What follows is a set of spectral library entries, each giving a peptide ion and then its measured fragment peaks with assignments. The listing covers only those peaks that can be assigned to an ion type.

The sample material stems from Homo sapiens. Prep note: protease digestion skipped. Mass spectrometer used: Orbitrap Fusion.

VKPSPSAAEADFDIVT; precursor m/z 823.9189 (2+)
120.08 4 imm F
185.16 1 int IV-CO
201.12 4 y2-H2O
213.16 1 int IV
219.13 6 y2
228.17 6 b2
263.10 3 int DF
378.13 4 int DFD
449.17 3 int ADFD
511.25 1 int PSPSAA
527.26 4 b11(2+)
738.41 3 b8
867.46 8 b9
938.50 5 b10
1053.52 13 b11
1200.59 2 b12
1315.62 100 b13
1410.69 1 b14-H2O
1428.70 15 b14
Probability: 98%

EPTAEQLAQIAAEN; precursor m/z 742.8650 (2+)
101.07 3 imm Q
102.05 2 a1
115.09 2 int AA-CO
133.06 18 y1
143.08 5 int AA
173.09 3 int TA
185.13 4 int LA
200.10 2 int AQ
201.09 14 int AE
242.15 3 int QL
244.09 23 y2-H2O
256.17 3 int IAA
262.10 10 y2
272.12 4 int AAE
313.19 2 int QLA
333.14 3 y3
381.18 4 b4-H2O
404.18 3 y4
510.22 8 b5-H2O
527.24 5 int PTAEQ
638.28 9 b6-H2O
640.33 6 int PTAEQL
656.29 4 b6
751.36 31 b7-H2O
769.37 21 b7
822.40 14 b8-H2O
840.41 39 b8
951.45 6 b9-NH3
968.46 100 b9
1064.52 5 b10-NH3
1081.55 13 b10
Probability: 99%

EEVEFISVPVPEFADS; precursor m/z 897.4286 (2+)
102.05 1 a1
120.08 8 imm F
169.13 2 int VP-CO
187.07 2 int AD
197.13 3 int VP
199.11 5 int PE-CO
203.07 2 y2-H2O
219.11 2 int FA
221.08 3 y2
227.10 21 int PE
229.12 8 int EV
259.09 7 b2
334.14 2 int FAD
340.15 9 b3-H2O
358.16 12 b3
374.17 19 int PEF
376.19 3 int VEF
423.22 3 int PVPE
439.18 6 y4
445.21 11 int PEFA
469.19 2 b4-H2O
560.23 40 int PEFAD
570.29 3 int PVPEF
606.28 2 a5
634.27 4 b5
647.27 12 y6-H2O
665.28 100 y6
861.40 32 y8
960.46 3 y9
Probability: 99%

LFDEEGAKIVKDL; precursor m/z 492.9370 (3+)
120.08 79 imm F
132.10 4 y1
217.08 20 int DE-CO
228.17 6 int VK
233.16 62 a2
235.11 15 int FD-CO
245.08 21 int DE
247.13 20 y2
259.09 5 int EE
263.10 20 int FD
370.25 3 int GAKI
375.22 27 y3
392.15 10 int FDE
431.14 5 int DEEG
469.35 4 int KIVK
474.29 19 y4
543.27 8 b10-NH3(2+)
599.82 6 y11-H2O(2+)
715.47 7 y6
843.53 50 y8
890.42 20 b8
954.56 7 y9-H2O
972.57 13 y9
1083.60 12 y10-H2O
1085.56 6 b10-NH3
1101.61 21 y10
1216.65 100 y11
1363.71 82 y12
Probability: 99%